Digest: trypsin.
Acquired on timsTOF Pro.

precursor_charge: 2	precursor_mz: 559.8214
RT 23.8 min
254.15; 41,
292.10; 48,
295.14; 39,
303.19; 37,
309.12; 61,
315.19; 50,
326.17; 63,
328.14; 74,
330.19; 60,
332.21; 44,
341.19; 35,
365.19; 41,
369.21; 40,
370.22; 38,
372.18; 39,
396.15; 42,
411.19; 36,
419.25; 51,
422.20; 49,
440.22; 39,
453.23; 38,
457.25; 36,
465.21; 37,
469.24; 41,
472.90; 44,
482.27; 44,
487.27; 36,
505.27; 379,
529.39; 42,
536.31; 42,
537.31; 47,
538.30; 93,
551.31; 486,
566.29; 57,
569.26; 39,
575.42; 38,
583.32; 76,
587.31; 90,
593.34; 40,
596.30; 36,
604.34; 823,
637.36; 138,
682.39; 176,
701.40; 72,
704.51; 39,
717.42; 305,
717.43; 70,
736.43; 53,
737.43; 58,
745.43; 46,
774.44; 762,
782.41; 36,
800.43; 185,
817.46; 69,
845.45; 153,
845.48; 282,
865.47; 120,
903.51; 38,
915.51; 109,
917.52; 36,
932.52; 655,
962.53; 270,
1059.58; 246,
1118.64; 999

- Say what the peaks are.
  * 365.19 = b3-H2O
* 482.27 = b4
* 536.31 = y4
* 551.31 = precursor-NH3++
* 566.29 = b5-NH3
* 583.32 = b5
* 637.36 = y5
* 682.39 = b6
* 736.43 = y6
* 817.46 = a7
* 845.45 = b7
* 865.47 = y7
* 962.53 = y8
* 1118.64 = precursor

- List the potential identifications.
  1. RPEVTVYVR (prob. 0.99)
Another precursor seems to contribute: GQSAGIVSSVGR, charge 2, m/z 559.30; its peaks: y5 505.27, y6 604.34, y7 717.42, y8 774.44, y9 845.48, y10 932.52